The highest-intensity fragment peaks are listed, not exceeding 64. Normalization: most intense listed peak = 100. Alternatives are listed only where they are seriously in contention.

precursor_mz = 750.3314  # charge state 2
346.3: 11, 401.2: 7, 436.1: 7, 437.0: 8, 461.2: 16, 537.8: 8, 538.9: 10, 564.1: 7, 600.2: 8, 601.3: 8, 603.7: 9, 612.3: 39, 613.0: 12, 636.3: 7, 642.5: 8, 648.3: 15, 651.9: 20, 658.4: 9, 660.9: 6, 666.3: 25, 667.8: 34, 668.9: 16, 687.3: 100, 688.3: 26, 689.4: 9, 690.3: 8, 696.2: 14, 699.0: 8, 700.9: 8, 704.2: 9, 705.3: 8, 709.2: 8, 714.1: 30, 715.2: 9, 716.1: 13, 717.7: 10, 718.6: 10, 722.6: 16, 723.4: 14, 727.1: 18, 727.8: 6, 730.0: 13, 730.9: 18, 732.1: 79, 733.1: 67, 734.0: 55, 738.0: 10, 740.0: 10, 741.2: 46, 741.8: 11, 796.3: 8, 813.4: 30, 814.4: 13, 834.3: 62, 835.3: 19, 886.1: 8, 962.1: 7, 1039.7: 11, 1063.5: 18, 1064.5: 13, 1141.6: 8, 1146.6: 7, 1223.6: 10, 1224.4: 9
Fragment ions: 687.3 y6 | 834.3 y7 | 741.2 precursor-H2O++ | 612.3 y10++ | 813.4 b6 | 688.3 y6 13C | 666.3 b5 | 835.3 y7 13C | 1063.5 y9 | 461.2 y4 | 648.3 b5-H2O | 814.4 b6 13C | 1064.5 y9 13C | 346.3 y3 | 1223.6 y10 | 796.3 b6-NH3
Rank 1: YLC(+57.02)TQFPEDGNR (very high)
Formula: C64H94N18O22S
Calculated mass: 1498.6511 Da
Precursor error: -1.9 ppm
Explained intensity: 39%
Cleavages seen: 6 of 11
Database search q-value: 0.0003
Measured neutral mass: 1498.648 Da
Stretches of unproven order: Y1-L2, T4-Q5, P7-E8, G10-R12

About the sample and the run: Protease used: trypsin. Fragment ions were generated by CID. Fragment tolerance: 0.5 m/z.